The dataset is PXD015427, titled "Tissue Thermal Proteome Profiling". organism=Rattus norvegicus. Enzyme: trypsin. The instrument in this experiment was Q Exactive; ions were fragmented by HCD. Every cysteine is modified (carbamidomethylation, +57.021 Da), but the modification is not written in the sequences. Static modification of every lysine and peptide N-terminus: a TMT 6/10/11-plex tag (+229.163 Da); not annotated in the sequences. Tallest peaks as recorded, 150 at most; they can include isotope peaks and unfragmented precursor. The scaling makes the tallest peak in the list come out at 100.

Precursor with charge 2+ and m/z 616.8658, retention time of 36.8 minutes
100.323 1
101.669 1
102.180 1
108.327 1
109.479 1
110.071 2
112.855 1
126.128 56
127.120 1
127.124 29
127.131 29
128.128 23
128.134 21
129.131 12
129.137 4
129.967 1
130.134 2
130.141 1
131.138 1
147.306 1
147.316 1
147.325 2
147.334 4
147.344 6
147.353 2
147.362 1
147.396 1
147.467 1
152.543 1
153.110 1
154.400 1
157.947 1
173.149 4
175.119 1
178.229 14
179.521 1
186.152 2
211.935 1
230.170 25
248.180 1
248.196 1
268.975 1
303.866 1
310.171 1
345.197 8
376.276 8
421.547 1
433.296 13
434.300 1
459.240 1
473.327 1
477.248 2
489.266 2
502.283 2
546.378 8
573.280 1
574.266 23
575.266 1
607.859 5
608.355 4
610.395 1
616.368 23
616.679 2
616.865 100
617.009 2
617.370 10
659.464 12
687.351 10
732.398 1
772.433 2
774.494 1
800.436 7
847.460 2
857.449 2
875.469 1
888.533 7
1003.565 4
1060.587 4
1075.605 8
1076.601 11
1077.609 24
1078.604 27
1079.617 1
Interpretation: DNN(deam)LLGK
Match probability: 99%
PTMs: deamidation on N3
Molecular formula: C48[13C]8H95N11[15N]2O17
Error: -0.6 ppm
Bonds covered: 6 of 6
Matched peaks:
126.128,reporter
127.120,reporter
127.124,reporter
127.131,reporter
128.128,reporter
128.134,reporter
129.131,reporter
129.137,reporter
130.134,reporter
130.141,reporter
131.138,reporter
230.170,intact tag
345.197,b1
376.276,y1
433.296,y2
434.300,y2 isotope
459.240,b2
546.378,y3
574.266,b3
575.266,b3 isotope
607.859,precursor-H2O 2+
616.865,precursor 2+
617.370,precursor 2+ isotope
659.464,y4
687.351,b4
772.433,a5
774.494,y5
800.436,b5
857.449,b6
888.533,y6